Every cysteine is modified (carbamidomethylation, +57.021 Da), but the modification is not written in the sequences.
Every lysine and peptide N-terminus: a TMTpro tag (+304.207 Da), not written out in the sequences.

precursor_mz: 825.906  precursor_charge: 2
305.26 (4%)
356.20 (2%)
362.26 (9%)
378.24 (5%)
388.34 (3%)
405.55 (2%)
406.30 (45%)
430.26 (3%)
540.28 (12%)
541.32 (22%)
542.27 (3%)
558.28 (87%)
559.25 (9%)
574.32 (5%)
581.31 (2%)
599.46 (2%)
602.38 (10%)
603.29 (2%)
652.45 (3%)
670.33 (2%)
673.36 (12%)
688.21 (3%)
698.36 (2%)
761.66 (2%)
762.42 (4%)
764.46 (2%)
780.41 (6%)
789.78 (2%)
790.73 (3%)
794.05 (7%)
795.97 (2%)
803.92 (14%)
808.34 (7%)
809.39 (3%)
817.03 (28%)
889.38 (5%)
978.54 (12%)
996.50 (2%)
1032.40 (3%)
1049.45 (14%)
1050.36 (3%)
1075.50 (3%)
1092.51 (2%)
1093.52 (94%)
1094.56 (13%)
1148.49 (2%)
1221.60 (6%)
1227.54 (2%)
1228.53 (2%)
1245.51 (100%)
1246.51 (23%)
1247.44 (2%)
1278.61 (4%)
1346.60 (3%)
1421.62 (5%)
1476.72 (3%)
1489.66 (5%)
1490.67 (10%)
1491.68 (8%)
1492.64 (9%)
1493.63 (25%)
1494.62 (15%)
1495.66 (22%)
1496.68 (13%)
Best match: TPVCSEDQGPTR - very strong
Elemental formula: C61[13C]7H112N18[15N]2O25S | Theoretical neutral mass: 1649.8004 Da | Intensity explained: 73% | Bond coverage: 9 of 11 | Source protein: TBC1 domain family member 2B (TBC1D2B, Q9UPU7) | Taxon: Homo sapiens | Stretches of unproven order: S5-E6, P10-T11
Assignments: y3-NH3+ 356.20 | a1+ 378.24 | b1+ 406.30 | y4+ 430.26 | y5-H2O+ 540.28 | y5-NH3+ 541.32 | y5-NH3+ iso1 542.27 | y5+ 558.28 | y5+ iso1 559.25 | a3+ 574.32 | b3+ 602.38 | b3+ iso1 603.29 | y6+ 673.36 | b4+ 762.42 | prec-H2O++ 817.03 | y8+ 889.38 | b6+ 978.54 | y9-NH3+ 1032.40 | y9+ 1049.45 | y9+ iso1 1050.36 | b7-H2O+ 1075.50 | b7+ 1093.52 | b7+ iso1 1094.56 | y10+ 1148.49 | b8+ 1221.60 | y11-H2O+ 1227.54 | y11-NH3+ 1228.53 | y11+ 1245.51 | y11+ iso1 1246.51 | b9+ 1278.61 | b11+ 1476.72

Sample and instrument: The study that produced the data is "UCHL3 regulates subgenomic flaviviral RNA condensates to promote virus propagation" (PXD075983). Organism: Homo sapiens. Sample details: strain: HEK293; material: streptavidin pulldown of cell lysate; extract: biotinylated proteins (BASU proximity labelling, streptavidin enrichment); mixed conditions: ZIKV sfRNA-BoxB or control RNA motif, Zika virus or mock infection. The protease used was trypsin. Recorded with CID fragmentation (instrument: Q Exactive HF). The fragment scans are low resolution (about ±0.5 m/z).